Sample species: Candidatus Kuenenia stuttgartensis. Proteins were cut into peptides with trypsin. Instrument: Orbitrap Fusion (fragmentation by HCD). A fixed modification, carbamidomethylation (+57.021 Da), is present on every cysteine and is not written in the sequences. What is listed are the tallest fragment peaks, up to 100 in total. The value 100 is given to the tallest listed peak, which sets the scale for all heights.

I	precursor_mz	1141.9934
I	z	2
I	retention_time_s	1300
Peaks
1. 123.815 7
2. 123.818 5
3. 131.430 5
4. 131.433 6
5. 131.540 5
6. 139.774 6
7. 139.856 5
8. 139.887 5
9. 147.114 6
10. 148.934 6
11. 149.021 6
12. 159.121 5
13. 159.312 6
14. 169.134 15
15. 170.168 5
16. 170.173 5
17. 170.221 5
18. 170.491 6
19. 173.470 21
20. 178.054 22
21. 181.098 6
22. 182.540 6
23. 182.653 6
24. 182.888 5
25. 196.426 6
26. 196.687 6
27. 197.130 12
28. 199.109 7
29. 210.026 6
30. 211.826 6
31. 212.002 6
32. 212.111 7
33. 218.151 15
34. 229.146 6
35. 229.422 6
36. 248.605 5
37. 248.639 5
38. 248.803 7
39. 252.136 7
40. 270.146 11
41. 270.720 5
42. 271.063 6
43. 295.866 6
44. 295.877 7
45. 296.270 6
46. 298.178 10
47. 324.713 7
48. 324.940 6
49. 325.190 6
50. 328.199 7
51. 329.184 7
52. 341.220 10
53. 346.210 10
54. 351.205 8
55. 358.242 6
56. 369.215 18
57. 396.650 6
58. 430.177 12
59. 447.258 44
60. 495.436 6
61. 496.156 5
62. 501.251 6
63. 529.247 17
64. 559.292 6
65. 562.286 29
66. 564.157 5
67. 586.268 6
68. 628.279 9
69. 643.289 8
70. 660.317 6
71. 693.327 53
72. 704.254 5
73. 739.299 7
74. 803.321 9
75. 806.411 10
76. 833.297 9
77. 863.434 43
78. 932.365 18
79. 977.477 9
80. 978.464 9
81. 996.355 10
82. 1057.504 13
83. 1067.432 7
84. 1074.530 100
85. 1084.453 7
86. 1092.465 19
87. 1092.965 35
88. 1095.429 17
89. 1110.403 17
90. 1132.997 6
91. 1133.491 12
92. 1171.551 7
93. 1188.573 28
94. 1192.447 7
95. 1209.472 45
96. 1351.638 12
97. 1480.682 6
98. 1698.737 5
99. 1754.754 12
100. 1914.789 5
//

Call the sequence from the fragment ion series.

Converting the precursor at m/z 1141.9934 (2+) to neutral mass gives 2281.972 Da.

From the C-terminus, the y series, with water plus one proton (19.018) as its origin:
y1 147.114: +128.096 = K
y2 218.151: +71.037 = A
y3 346.210: +128.059 = Q
y4 447.258: +101.048 = T
y5 562.286: +115.028 = D
y6 693.327: +131.041 = M
y7 806.411: +113.084 = L/I
y8 863.434: +57.023 = G
y9 977.477: +114.043 = N
y10 1074.530: +97.053 = P
y11 1188.573: +114.043 = N
y12 1351.638: +163.065 = Y
y13 1480.682: +129.044 = E
y? 1754.754: +274.072 = possibly C(+57.02) + N (order not shown)
y? 1914.789: +160.035 = C(+57.02)
From the last y ion up to MH+: 368.19 = a stretch of undetermined residues

b series, read from the N-terminus, starting from a proton (1.007):
b2 197.130: +196.123 = possibly P + V (order not shown)
b3 298.178: +101.048 = T
b4 369.215: +71.037 = A
b5 529.247: +160.032 = C(+57.02)
b6 586.268: +57.021 = G
b7 643.289: +57.021 = G
b8 803.321: +160.032 = C(+57.02)
b9 932.365: +129.044 = E
b10 1095.429: +163.064 = Y
b11 1209.472: +114.043 = N

Combined: <196.123>TACGGCEYNPNGLMDTQAK. These steps give only the mass of each gap. Mass does not tell L from I, so L stands for either.

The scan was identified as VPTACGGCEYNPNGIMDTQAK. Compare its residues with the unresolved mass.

196.123 Da is VP, whose residues add up to 196.121.
Peptide mass: 2281.977 Da (calculated).

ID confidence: 99%
Assigned peaks:
- y1, 147.11
- a2, 169.13
- int PT-H2O, 181.10
- b2, 197.13
- int PT, 199.11
- y2, 218.15
- int PTA-H2O, 252.14
- int PTA, 270.15
- b3, 298.18
- y3-H2O, 328.20
- y3-NH3, 329.18
- a4, 341.22
- y3, 346.21
- b4-H2O, 351.21
- b4, 369.22
- int PTAC, 430.18
- y4, 447.26
- a5, 501.25
- b5, 529.25
- y5, 562.29
- b6, 586.27
- int PNGIMD, 628.28
- b7, 643.29
- y6, 693.33
- b8, 803.32
- y7, 806.41
- y8, 863.43
- b9, 932.37
- y9, 977.48
- y10-NH3, 1057.50
- a10, 1067.43
- y10, 1074.53
- y20^2+, 1092.47
- y20^2+ iso1, 1092.97
- b10, 1095.43
- precursor-H2O^2+, 1133.00
- precursor-NH3^2+, 1133.49
- y11-NH3, 1171.55
- y11, 1188.57
- b11-NH3, 1192.45
- b11, 1209.47
- y12, 1351.64
- y13, 1480.68
- y16, 1754.75
- y17, 1914.79